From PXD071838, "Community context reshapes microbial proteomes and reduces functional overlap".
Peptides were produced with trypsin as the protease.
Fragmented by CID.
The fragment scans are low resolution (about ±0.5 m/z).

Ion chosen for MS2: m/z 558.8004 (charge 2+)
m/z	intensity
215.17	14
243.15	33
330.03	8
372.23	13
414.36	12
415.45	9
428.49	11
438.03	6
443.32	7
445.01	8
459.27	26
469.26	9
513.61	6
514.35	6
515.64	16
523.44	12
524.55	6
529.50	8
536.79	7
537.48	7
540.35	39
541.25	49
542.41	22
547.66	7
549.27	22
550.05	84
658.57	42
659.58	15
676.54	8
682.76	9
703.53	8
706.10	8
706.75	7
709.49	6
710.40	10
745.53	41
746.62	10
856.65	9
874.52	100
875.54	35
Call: LEESPFPVAK, fairly high, 90%
PTMs: none | Formula: C52H81N11O16 | Calculated monoisotopic mass: 1115.5863 Da | Mass error: -0.0 ppm | Bonds covered: 4 of 9 | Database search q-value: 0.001 | Species: Butyrivibrio fibrisolvens | Precursor neutral mass: 1115.586 Da
Assignments:
| m/z | ion |
|---|---|
| 414.36 | y4 |
| 658.57 | y6 |
| 330.03 | y6++ |
| 745.53 | y7 |
| 874.52 | y8 |
| 438.03 | y8++ |
| 243.15 | b2 |
| 372.23 | b3 |
| 459.27 | b4 |
| 703.53 | b6 |
| 215.17 | a2 |
| 550.05 | parent-H2O++ |
| 659.58 | y6 isotope |
| 746.62 | y7 isotope |
| 875.54 | y8 isotope |